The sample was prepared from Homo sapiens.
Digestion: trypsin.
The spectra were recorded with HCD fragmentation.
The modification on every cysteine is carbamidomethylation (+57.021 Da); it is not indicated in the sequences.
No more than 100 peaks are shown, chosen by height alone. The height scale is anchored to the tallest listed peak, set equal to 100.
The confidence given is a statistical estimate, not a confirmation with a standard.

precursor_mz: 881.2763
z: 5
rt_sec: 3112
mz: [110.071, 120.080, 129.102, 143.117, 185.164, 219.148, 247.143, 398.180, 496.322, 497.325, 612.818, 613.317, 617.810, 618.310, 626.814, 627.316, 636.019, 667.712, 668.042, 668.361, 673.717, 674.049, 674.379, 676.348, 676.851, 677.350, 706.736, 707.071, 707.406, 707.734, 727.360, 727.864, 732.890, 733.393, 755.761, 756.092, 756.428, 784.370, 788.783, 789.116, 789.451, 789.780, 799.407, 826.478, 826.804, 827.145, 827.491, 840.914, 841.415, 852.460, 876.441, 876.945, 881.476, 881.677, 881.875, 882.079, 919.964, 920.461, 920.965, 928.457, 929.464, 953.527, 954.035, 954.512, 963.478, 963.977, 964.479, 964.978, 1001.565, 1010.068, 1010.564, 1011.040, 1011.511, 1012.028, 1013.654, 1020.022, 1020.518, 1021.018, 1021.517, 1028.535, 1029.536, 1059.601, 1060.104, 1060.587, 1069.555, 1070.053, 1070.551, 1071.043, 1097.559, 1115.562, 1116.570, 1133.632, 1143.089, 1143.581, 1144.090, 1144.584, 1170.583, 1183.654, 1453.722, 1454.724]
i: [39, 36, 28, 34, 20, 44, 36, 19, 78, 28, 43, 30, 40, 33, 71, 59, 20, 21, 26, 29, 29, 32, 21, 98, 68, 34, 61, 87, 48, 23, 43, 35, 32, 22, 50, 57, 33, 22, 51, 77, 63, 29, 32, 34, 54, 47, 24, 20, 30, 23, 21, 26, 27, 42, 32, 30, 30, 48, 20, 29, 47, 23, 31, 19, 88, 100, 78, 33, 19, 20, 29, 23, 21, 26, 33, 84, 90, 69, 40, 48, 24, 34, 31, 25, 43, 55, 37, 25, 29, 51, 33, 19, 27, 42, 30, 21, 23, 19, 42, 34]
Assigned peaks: y4 at 496.322; y6 +GD at 668.361; y7 +M at 799.407; y8 +E at 928.457; y10 +NK at 1170.583; y12 +PW at 1453.722; y12^2 at 727.360; y14^2 +LN at 840.914; y15^2 +A at 876.441; y16^2 +S at 919.964; y17^2 +S at 963.478; y18^2 +L at 1020.022; y19^2 +V at 1069.555; y20^2 +F at 1143.089; b9 at 929.464; b10 +V at 1028.535; b11 +S at 1115.562; b12^2 +H at 626.814; b13^2 +V at 676.348; b14^2 +I at 732.890; b18^2 at 953.527; b18^3 at 636.019; b19^2 +I at 1010.068; b19^3 at 673.717; b20^2 +V at 1059.601; b20^3 at 706.736; b21^3 +F at 755.761; b22^3 +V at 788.783; b23^3 +L at 826.478; y1-18 at 129.102; b10-17 at 1011.511; b11-18 at 1097.559; b12-18^2 at 617.810; b16-17^2 at 852.460; b19-17^2 at 1001.565; a2 at 143.117; VF-28 internal at 219.148; VF internal at 247.143; NPW internal at 398.180; immonium H at 110.071; immonium F at 120.080; y4 M+1 at 497.325; b12-18^2 M+1 at 618.310; b12^2 M+1 at 627.316; b19^3 M+1 at 674.049; b19^3 M+2 at 674.379; b13^2 M+1 at 676.851; b13^2 M+2 at 677.350; b20^3 M+1 at 707.071; b20^3 M+2 at 707.406; y12^2 M+1 at 727.864; b14^2 M+1 at 733.393; b21^3 M+1 at 756.092; b21^3 M+2 at 756.428; b22^3 M+1 at 789.116; b22^3 M+2 at 789.451; b22^3 M+3 at 789.780; y14^2 M+1 at 841.415; y15^2 M+1 at 876.945; y16^2 M+1 at 920.461; y16^2 M+2 at 920.965; b18^2 M+1 at 954.035; y17^2 M+1 at 963.977; y17^2 M+2 at 964.479; y17^2 M+3 at 964.978; b19^2 M+1 at 1010.564; y18^2 M+1 at 1020.518; y18^2 M+2 at 1021.018; y18^2 M+3 at 1021.517; b10 M+1 at 1029.536; b20^2 M+1 at 1060.104; y19^2 M+1 at 1070.053; y19^2 M+2 at 1070.551; y19^2 M+3 at 1071.043; b11 M+1 at 1116.570; y20^2 M+1 at 1143.581; y20^2 M+2 at 1144.090; y20^2 M+3 at 1144.584; y12 M+1 at 1454.724
Proposed sequence: GLETGSREVVSHVIKQGKIVFVLSSALNPWNKEMGDHLVK - 99%
PTMs: none
Monoisotopic mass: 4401.3631 Da
Explained intensity: 84%
Cleavages seen: 21 of 39
Order taken from the database: G1-V9, K15-K18, L27-N28, P29-W30, N31-K32, G35-D36, H37-K40